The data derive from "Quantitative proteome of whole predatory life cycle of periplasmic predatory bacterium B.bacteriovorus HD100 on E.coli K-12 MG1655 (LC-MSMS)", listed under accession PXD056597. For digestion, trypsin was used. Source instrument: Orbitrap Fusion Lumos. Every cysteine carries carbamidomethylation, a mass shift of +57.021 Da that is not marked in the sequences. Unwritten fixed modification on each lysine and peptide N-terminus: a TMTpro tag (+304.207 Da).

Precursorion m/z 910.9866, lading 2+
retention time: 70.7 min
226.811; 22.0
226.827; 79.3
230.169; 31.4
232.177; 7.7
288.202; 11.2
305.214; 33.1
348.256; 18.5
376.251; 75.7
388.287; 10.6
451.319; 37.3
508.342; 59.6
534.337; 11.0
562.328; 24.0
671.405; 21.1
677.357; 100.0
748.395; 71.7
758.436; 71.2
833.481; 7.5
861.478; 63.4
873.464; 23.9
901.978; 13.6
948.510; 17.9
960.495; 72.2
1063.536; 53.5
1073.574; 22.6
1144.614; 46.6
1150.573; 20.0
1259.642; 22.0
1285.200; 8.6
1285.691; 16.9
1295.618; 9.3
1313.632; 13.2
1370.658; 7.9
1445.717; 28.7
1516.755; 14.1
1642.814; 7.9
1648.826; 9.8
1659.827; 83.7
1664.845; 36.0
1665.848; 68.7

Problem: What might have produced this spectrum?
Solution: AWDAISDSYGK (99%)

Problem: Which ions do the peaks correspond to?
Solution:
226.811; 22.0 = n/a
226.827; 79.3 = n/a
230.169; 31.4 = n/a
232.177; 7.7 = n/a
288.202; 11.2 = n/a
305.214; 33.1 = whole tag
348.256; 18.5 = a1
376.251; 75.7 = b1
388.287; 10.6 = n/a
451.319; 37.3 = y1
508.342; 59.6 = y2
534.337; 11.0 = a2
562.328; 24.0 = b2
671.405; 21.1 = y3
677.357; 100.0 = b3
748.395; 71.7 = b4
758.436; 71.2 = y4
833.481; 7.5 = a5
861.478; 63.4 = b5
873.464; 23.9 = y5
901.978; 13.6 = parent-H2O²⁺
948.510; 17.9 = b6
960.495; 72.2 = y6
1063.536; 53.5 = b7
1073.574; 22.6 = y7
1144.614; 46.6 = y8
1150.573; 20.0 = b8
1259.642; 22.0 = y9
1285.200; 8.6 = n/a
1285.691; 16.9 = n/a
1295.618; 9.3 = b9-H2O
1313.632; 13.2 = b9
1370.658; 7.9 = b10
1445.717; 28.7 = y10
1516.755; 14.1 = n/a
1642.814; 7.9 = n/a
1648.826; 9.8 = n/a
1659.827; 83.7 = n/a
1664.845; 36.0 = n/a
1665.848; 68.7 = n/a

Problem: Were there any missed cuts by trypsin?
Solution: No missed cleavages.

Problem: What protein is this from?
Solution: Coiled coil domain-containing protein (Bd3498, Q6MHP2), residues 119 to 129.